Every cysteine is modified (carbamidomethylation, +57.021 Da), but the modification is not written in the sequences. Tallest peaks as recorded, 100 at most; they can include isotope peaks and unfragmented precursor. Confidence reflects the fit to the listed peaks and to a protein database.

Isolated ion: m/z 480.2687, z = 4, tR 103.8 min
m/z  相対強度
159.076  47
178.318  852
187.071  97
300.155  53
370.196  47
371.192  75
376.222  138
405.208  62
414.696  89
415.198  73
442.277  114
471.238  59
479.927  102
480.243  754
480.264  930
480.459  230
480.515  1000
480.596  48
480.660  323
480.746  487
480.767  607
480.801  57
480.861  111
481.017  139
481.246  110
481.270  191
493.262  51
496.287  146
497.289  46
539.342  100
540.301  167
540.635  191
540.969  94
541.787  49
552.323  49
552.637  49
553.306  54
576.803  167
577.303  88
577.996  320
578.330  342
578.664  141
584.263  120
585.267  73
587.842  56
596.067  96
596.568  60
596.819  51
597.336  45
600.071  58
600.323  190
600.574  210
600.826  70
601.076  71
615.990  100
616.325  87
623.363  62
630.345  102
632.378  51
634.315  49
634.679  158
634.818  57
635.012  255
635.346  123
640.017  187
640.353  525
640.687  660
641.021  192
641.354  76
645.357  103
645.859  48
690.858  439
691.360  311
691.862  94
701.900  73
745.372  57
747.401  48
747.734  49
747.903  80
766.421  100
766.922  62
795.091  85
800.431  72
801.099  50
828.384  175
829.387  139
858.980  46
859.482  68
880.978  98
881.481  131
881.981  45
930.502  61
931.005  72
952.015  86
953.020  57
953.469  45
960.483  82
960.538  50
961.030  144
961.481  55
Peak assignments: {"159.076": "a2", "187.071": "b2", "300.155": "b3", "371.192": "b4", "442.277": "y4", "480.264": "parent 4+", "480.515": "parent 4+ M+1", "539.342": "z5", "540.301": "y15 3+", "540.635": "y15 3+ M+1", "540.969": "y15 3+ M+2", "552.323": "z10 2+", "576.803": "c11 2+", "577.303": "c11 2+ M+1", "577.996": "y16 3+", "578.330": "y16 3+ M+1", "578.664": "y16 3+ M+2", "587.842": "z11 2+", "640.017": "parent 3+", "645.357": "z12 2+", "645.859": "z12 2+ M+1", "690.858": "c13 2+", "691.360": "c13 2+ M+1", "691.862": "c13 2+ M+2", "701.900": "z13 2+", "745.372": "c7", "747.401": "c14 2+", "747.903": "c14 2+ M+1", "766.421": "z14 2+", "766.922": "z14 2+ M+1", "880.978": "c17 2+", "881.481": "c17 2+ M+1", "881.981": "c17 2+ M+2"}
First choice: DALAEIDAHKADILGLPR
Est. probability: 90%
Molecular formula: C84H140N24O27
Theoretical neutral mass: 1917.0320 Da
Matched intensity: 38%
Backbone bonds with an ion: 11 of 17
Neutral mass: 1917.046 Da
Residues whose order the peaks leave open: D1-A2, H9-A11, D12-I13, G15-P17

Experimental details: Experimental condition: organism: Homo sapiens; method: Orbitrap Fusion Lumos, trypsin digest, EThcD. Proteolytic enzyme: trypsin. MS/MS fragmentation: EThcD.